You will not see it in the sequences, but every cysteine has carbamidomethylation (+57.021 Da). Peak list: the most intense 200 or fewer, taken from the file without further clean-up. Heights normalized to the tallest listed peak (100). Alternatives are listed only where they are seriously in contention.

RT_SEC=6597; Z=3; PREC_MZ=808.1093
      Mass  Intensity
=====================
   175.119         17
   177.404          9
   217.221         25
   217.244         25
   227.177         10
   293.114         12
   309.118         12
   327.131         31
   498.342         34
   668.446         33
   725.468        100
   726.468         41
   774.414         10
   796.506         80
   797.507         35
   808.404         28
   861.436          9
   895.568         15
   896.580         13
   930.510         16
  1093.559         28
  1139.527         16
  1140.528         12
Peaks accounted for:
  175.119 y1 +R
  498.342 y4 +PIL
  668.446 y6 +GI
  725.468 y7 +G
  796.506 y8 +A
  895.568 y9 +V
  930.510 b9
  1093.559 b10 +Y
  227.177 int(IL)
  293.114 int(YE)
  726.468 y7 isotope
  797.507 y8 isotope
Best candidate: LAQDKGVAFYYEAAVAGGIPILR (strong, 90%)
Modified residues: none
Chemical formula: C113H176N28O31
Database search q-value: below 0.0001
Species: Streptococcus mutans
Observed mass: 2421.306 Da

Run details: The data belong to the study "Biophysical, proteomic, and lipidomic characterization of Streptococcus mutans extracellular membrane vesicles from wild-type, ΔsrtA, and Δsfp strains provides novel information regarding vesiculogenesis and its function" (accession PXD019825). The biological source of the sample is Streptococcus mutans serotype C. Experimental condition: material: cytoplasmic membrane; medium: Terleckyj defined medium; genotype: sfp deletion. Protein cleavage by trypsin. The data come from Q Exactive HF.